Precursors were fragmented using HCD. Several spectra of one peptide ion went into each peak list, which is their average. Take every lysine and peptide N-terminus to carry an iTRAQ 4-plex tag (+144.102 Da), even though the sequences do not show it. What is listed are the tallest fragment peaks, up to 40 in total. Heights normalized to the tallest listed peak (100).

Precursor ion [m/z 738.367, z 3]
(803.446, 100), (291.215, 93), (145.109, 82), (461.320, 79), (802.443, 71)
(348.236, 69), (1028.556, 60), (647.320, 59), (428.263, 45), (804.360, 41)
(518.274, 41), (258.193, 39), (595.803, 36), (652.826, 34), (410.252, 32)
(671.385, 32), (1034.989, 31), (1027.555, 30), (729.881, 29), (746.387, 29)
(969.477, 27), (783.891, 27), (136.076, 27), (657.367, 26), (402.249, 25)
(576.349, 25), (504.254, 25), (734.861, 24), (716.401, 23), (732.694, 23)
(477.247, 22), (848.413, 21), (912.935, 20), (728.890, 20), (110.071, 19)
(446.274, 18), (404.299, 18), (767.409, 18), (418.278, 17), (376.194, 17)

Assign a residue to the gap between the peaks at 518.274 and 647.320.
Between the peaks lies a gap of 129.046, matching glutamate (E), for which the residue mass is 129.043.

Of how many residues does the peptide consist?
The peptide is 17 residues long.

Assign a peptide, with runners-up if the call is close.
MIEEVYNNKGNEQSGGR
Confidence: 0.99

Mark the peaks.
145.11 cleaved tag; 647.32 b4; 804.36 y8; 518.27 b3; 595.80 y10++; 652.83 y11++; 746.39 b5; 969.48 y16++; 783.89 y13++; 136.08 imm Y; 504.25 y5; 732.69 parent-NH3+++; 848.41 y14++; 912.94 y15++; 376.19 y4

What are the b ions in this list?
b3, b4 and b5.

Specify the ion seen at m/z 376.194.
m/z 376.194 is due to y4, that is, the last 4 residues (SGGR), charge 1+.

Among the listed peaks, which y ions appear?
y4, y5, y8, y10, y11, y13, y14, y15 and y16.